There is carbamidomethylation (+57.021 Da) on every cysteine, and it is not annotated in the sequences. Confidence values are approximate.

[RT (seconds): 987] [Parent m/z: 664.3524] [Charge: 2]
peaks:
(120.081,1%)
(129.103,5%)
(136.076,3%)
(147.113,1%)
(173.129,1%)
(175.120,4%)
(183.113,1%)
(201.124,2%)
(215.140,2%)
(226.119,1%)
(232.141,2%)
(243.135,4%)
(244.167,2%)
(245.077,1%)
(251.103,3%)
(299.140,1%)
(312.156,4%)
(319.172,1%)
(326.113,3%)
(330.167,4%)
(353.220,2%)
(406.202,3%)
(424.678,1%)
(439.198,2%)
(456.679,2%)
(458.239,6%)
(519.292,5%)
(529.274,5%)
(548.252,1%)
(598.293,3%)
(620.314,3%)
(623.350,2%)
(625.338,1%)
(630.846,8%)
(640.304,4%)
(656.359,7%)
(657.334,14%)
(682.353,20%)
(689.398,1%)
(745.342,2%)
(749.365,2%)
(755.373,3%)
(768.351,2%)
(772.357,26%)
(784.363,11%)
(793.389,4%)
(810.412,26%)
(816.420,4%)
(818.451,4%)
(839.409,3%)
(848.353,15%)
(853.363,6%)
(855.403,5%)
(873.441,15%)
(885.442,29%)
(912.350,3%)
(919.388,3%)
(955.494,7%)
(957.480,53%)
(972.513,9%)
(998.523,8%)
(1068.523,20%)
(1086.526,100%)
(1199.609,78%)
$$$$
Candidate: KLEFQYLSGSR
Conf.: 0.99
Next best: n/a
PTMs: none
Mass error: -2.2 ppm
Measured neutral mass: 1326.690 Da
Ions assigned:
| m/z | ion |
|---|---|
| 120.081 | immonium F |
| 136.076 | immonium Y |
| 173.129 | internal LS-CO |
| 175.120 | y1 |
| 183.113 | internal LS-H2O |
| 201.124 | internal LS |
| 215.140 | internal LE-CO |
| 243.135 | internal LE |
| 319.172 | y3 |
| 353.220 | b3-H2O |
| 406.202 | y4 |
| 439.198 | internal FQY |
| 519.292 | y5 |
| 682.353 | y6 |
| 793.389 | y7-NH3 |
| 810.412 | y7 |
| 957.480 | y8 |
| 1068.523 | y9-H2O |
| 1086.526 | y9 |
| 1199.609 | y10 |

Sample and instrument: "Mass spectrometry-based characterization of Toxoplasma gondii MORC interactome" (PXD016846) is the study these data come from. Species listed for the study: Toxoplasma gondii RH and Toxoplasma gondii PRU. Sample details: genotype: HA-Flag-tagged MORC, ku80 knockout; material: parasite cell extract, affinity purified eluate gel band; treatment: anti-FLAG pull-down of MORC. The protein sample was treated with trypsin for digestion.